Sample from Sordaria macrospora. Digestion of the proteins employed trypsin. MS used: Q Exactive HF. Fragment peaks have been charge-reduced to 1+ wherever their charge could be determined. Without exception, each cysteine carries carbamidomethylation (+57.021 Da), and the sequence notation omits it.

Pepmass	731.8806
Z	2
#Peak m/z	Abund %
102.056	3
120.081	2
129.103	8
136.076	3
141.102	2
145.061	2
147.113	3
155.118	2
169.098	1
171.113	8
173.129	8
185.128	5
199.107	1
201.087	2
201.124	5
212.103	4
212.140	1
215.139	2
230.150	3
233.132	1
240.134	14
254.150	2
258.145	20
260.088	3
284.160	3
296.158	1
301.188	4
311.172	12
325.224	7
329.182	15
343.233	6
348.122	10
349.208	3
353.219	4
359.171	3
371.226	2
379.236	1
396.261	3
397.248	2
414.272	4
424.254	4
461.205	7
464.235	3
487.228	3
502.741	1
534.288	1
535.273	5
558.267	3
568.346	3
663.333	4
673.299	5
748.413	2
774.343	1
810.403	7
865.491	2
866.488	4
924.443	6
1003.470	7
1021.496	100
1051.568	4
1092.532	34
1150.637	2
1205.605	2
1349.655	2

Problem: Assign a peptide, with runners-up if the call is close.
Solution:
- LGSIAPNFQADTTK [0.99]

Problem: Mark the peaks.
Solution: 120.081 F immonium, 129.103 y1-18, 141.102 int(AP-28), 145.061 int(GS), 147.113 y1, 169.098 int(AP), 171.113 b2, 173.129 int(SI-28), 185.128 int(IA), 201.124 int(SI), 212.103 int(PN), 230.150 a3, 240.134 b3-18, 258.145 b3, 329.182 int(GSIA), 343.233 a4, 349.208 y3, 353.219 b4-18, 359.171 int(PNF), 371.226 b4, 424.254 b5-18, 464.235 y4, 487.228 int(PNFQ), 502.741 y9-17^2, 535.273 y5, 558.267 int(PNFQA), 663.333 y6, 673.299 int(PNFQAD), 810.403 y7, 924.443 y8, 1021.496 y9, 1092.532 y10, 1205.605 y11, 1349.655 y13

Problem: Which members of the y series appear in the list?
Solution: y1, y3, y4, y5, y6, y7, y8, y9, y10, y11 and y13.

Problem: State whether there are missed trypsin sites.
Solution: Missed sites: 0.

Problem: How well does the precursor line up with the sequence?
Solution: The mass error is +0.2 ppm, as the calculated m/z is 731.8805.